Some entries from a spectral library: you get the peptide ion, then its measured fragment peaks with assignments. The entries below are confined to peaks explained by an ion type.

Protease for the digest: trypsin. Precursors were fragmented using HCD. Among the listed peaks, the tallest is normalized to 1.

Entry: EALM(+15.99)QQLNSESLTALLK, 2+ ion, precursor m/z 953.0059
(101.071 0.26) (immonium Q)
(129.102 0.66) (y1-H2O)
(147.113 0.74) (y1)
(201.087 0.81) (b2)
(260.197 0.26) (y2)
(296.160 0.71) (b3-H2O)
(314.172 0.33) (b3)
(356.194 0.35) (int. QLN)
(373.280 0.33) (y3)
(389.183 0.24) (int. LM(+15.99)Q)
(443.196 0.63) (b4-H2O)
(444.318 0.22) (y4)
(699.315 0.21) (b6-H2O)
(745.481 0.28) (y7)
(874.526 0.23) (y8)
(961.557 0.21) (y9)
(1075.601 0.80) (y10)
(1188.683 1.00) (y11)
(1299.711 0.26) (y12-NH3)
(1316.742 0.57) (y12)
(1426.792 0.65) (y13-H2O)
(1444.801 0.22) (y13)
Confidence in the match: near certain